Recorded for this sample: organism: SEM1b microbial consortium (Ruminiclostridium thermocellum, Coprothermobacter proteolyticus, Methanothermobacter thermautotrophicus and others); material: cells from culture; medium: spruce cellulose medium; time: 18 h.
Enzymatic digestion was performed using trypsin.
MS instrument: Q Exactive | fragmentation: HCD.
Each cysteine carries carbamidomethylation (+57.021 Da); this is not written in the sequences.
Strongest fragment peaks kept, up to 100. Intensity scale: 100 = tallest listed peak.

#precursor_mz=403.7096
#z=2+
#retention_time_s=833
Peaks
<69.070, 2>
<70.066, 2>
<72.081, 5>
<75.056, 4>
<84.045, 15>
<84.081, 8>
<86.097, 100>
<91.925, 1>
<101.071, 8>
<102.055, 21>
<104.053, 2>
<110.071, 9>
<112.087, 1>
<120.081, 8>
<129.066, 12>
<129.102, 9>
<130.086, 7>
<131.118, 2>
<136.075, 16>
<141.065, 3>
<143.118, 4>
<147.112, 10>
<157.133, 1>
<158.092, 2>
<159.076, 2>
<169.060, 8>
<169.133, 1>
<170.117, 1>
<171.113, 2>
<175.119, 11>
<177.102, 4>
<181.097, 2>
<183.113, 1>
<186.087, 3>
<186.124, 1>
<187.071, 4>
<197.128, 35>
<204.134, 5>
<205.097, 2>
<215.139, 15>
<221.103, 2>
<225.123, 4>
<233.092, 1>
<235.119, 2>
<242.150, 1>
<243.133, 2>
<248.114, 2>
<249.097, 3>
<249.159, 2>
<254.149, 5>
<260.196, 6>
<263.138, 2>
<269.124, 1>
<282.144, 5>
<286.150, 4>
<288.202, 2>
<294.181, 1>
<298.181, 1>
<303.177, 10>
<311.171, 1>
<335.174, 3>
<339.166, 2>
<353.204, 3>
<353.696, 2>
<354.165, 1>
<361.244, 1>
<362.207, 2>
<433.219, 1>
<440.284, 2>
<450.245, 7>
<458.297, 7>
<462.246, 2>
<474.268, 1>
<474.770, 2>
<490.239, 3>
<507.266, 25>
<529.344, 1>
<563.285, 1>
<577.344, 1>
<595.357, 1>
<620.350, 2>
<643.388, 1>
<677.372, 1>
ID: EGLGFQR, 99%
Modifications: none | Elemental formula: C35H55N11O11 | Matched intensity: 53% | Bonds covered: 6 of 6 | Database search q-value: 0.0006 | Protein match: cysteine-S-conjugate beta-lyase (Cthe_2800, A3DJ70) | Residues: 361-367 | Taxon: Acetivibrio thermocellus | Order taken from the database: none
Fragment annotation: imm L/I (86.097); y4 (507.266); a1 (102.055); imm E-H2O (84.045); y1 (175.119); y2 (303.177); imm F (120.081); b2-H2O (169.060); imm Q (101.071); y3 (450.245); b3-H2O (282.144); b2 (187.071); y2-NH3 (286.150); int GF-CO (177.102); int GL-CO (143.118); y4-NH3 (490.239); b4-H2O (339.166); int GL (171.113); y5 (620.350); int GF (205.097); y1-NH3 (158.092); a2 (159.076); imm R-NH3 (112.087); y6 (677.372); y3-NH3 (433.219)